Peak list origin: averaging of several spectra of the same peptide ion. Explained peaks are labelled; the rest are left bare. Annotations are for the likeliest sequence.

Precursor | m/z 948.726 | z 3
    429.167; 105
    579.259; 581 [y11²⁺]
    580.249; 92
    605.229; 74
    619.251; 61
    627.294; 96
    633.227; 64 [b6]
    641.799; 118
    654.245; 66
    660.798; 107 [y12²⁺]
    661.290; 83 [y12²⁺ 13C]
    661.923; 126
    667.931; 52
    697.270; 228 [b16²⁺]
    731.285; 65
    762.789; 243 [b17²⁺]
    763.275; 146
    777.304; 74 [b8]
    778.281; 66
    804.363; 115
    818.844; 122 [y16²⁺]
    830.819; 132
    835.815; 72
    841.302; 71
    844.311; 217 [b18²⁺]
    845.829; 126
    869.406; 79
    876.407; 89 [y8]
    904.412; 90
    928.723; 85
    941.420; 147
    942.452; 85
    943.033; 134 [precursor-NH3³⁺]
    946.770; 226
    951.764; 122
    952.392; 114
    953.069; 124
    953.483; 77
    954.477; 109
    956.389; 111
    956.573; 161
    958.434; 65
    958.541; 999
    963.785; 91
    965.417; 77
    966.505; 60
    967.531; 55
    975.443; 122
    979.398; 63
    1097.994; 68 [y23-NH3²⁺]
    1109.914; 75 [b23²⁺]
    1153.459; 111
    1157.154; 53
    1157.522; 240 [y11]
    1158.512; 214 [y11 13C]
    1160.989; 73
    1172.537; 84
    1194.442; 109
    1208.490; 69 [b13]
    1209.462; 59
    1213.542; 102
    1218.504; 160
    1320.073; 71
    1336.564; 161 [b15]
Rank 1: HGMSYGGSASSADAGGMYPPSYSGSYGSR
Match confidence: 90%
Mods: none | Calculated mass: 2843.1552 Da | Order not shown by the fragments: H1-G6, G7-S8, A9-D13, A14-G15, P19-S21, Y22-S23, G24-R29

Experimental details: The biological source of the sample is Zea mays. Fragmentation mode: CID.